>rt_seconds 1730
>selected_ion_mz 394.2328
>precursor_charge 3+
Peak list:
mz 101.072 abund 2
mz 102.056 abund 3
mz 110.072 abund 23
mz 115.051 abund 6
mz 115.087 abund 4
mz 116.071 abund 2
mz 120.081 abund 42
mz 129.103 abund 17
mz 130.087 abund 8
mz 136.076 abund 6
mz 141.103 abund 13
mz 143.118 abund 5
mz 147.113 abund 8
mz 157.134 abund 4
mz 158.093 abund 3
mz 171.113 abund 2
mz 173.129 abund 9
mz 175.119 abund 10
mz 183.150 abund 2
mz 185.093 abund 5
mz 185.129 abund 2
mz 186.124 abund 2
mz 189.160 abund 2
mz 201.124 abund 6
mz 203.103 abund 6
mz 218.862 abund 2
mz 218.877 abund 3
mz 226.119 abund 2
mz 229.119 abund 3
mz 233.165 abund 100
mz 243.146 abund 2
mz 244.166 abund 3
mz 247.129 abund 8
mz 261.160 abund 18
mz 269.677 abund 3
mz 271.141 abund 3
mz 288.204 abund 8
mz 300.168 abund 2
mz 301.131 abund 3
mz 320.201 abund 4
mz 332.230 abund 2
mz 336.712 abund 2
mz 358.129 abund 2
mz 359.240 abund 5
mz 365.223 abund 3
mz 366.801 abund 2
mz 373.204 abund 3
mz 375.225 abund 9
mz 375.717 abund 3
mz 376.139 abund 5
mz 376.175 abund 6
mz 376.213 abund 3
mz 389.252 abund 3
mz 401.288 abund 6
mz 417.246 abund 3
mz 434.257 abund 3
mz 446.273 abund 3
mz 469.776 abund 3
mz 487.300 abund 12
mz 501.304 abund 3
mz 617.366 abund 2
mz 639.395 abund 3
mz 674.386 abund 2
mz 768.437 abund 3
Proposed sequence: K[GG]AVETHLLR - confident
Chemical formula: C51H89N17O15
Calculated monoisotopic mass: 1179.6724 Da
Precursor mass error: +3.5 ppm
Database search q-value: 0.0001
Organism: Homo sapiens
Assignments:
m/z 175.119: y(1)
m/z 288.204: y(2)
m/z 401.288: y(3)
m/z 269.677: y(4)^2+
m/z 639.395: y(5)
m/z 320.201: y(5)^2+
m/z 768.437: y(6)
m/z 434.257: y(7)^2+
m/z 469.776: y(8)^2+
m/z 158.093: y(1)-NH3
m/z 375.717: y(6)-H2O^2+
m/z 376.213: y(6)-NH3^2+
m/z 102.056: immonium E
m/z 110.072: immonium H

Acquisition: The material is from Homo sapiens. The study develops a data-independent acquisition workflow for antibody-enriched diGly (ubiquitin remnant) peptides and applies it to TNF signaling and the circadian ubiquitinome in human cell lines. The sample: strain: U2OS; material: cells; treatment: MG132 (proteasome inhibitor); dose: 10 µM; time: 4 h; medium: DMEM with 10% fetal bovine serum; extract: diGly (K-ε-GG) antibody enrichment; fraction: pool P1. Protein digestion was performed with trypsin. Instrument: Q Exactive; fragmentation: HCD.